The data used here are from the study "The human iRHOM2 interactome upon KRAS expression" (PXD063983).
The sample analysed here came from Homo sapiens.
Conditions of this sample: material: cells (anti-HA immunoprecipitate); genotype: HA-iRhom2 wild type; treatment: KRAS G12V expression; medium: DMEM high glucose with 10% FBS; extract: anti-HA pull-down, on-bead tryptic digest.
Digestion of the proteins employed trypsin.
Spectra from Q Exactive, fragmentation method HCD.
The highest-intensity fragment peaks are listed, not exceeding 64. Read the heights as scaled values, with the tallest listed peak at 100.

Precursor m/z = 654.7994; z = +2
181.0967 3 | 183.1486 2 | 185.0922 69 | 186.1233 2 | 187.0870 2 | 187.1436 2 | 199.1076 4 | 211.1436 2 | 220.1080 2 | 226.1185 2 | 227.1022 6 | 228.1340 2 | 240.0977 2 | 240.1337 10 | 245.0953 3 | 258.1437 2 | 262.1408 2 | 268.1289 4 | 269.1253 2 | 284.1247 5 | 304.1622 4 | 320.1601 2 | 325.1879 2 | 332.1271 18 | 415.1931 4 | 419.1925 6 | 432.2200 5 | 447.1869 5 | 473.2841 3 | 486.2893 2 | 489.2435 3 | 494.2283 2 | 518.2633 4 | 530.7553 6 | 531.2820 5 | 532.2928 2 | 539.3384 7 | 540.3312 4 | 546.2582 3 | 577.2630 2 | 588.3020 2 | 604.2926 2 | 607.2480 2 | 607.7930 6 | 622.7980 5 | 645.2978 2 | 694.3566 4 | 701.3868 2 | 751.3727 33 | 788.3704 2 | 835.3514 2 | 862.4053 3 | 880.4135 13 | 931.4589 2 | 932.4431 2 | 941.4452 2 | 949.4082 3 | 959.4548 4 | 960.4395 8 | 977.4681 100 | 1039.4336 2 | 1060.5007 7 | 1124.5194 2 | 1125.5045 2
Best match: (+26)-SAM(ox)PEGYVQER, good
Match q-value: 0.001
From protein: Green fluorescent protein (GFP, P42212)
Position in protein: 86-96
Protein's organism: Aequorea victoria
Precursor neutral mass: 1307.584 Da
Stretches of unproven order: S1-A2, E10-R11
Identified fragments: b2 = 185.0922 | PE-CO internal = 199.1076 | PE internal = 227.1022 | VQ internal = 228.1340 | M(ox)P internal = 245.0953 | b3-CH4SO = 268.1289 | PEG internal = 284.1247 | y2 = 304.1622 | GYV internal = 320.1601 | b3 = 332.1271 | y3-NH3 = 415.1931 | y3 = 432.2200 | PEGY internal = 447.1869 | y8^2 = 489.2435 | b5-CH4SO = 494.2283 | y4 = 531.2820 | PEGYV internal = 546.2582 | precursor-CH4SO^2 = 622.7980 | y5 = 694.3566 | y6 = 751.3727 | y7-H2O = 862.4053 | y7 = 880.4135 | y8-H2O = 959.4548 | y8-NH3 = 960.4395 | y8 = 977.4681 | y9-CH4SO = 1060.5007 | y9 = 1124.5194